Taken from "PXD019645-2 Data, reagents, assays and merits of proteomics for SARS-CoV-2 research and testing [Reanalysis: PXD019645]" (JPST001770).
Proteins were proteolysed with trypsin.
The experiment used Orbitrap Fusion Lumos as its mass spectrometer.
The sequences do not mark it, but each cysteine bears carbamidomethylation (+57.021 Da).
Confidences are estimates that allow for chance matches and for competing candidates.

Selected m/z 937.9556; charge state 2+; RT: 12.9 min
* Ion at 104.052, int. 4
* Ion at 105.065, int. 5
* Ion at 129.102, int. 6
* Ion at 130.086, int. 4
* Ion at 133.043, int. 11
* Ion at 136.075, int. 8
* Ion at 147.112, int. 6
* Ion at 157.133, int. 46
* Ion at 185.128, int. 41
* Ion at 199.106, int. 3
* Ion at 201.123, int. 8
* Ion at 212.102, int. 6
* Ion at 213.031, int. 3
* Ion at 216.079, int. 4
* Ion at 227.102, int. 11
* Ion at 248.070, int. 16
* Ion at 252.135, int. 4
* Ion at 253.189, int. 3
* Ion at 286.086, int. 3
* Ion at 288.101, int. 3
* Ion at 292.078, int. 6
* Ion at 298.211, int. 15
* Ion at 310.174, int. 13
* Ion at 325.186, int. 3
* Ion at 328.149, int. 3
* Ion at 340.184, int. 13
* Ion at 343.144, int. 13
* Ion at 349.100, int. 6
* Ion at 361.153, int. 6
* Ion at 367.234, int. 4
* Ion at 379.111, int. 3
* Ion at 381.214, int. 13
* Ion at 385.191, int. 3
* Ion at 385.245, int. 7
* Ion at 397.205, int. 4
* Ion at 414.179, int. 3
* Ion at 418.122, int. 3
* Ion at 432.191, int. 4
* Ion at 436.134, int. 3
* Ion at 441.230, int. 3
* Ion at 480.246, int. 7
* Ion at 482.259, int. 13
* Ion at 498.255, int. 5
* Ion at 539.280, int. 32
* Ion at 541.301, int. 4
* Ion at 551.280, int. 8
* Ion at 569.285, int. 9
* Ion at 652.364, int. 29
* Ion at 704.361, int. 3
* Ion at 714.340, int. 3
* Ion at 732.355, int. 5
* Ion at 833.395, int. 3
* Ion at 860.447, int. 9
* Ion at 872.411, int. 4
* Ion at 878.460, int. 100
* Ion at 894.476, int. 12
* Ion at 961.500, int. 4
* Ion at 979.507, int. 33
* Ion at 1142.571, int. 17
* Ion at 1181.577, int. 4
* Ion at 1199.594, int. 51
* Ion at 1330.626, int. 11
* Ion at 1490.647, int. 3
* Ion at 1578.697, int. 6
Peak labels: immonium M (104.052) | y1-H2O (129.102) | y1-NH3 (130.086) | immonium C(cam) (133.043) | immonium Y (136.075) | y1 (147.112) | a2 (157.133) | b2 (185.128) | internal-TP (199.106) | internal-LS (201.123) | internal-PE (227.102) | internal-SC (248.070) | internal-CM (292.078) | b3 (298.211) | y2 (310.174) | internal-TPE (328.149) | internal-PEL (340.184) | internal-LSC-H2O (343.144) | internal-CMG (349.100) | internal-LSC (361.153) | b4-H2O (367.234) | internal-SCM (379.111) | y3 (381.214) | b4 (385.245) | internal-PELG (397.205) | internal-SCMG (436.134) | internal-TPEL (441.230) | y4 (482.259) | internal-PELGT (498.255) | y5 (539.280) | y6 (652.364) | y8-H2O (860.447) | y8 (878.460) | y9-H2O (961.500) | y9 (979.507) | y10 (1142.571) | y11-H2O (1181.577) | y11 (1199.594) | y12 (1330.626) | y13 (1490.647)
Candidate sequences:
  AILSCMGYTPELGTAYK [firm, 99%]
Modified residues: only the fixed ones; Chemical formula: C83H131N19O26S2; Monoisotopic mass: 1873.8954 Da; Mass error: +0.7 ppm; Explained intensity: 84%; Backbone bonds with an ion: 14 of 16; Residues the ladder does not order: A1-I2, P10-E11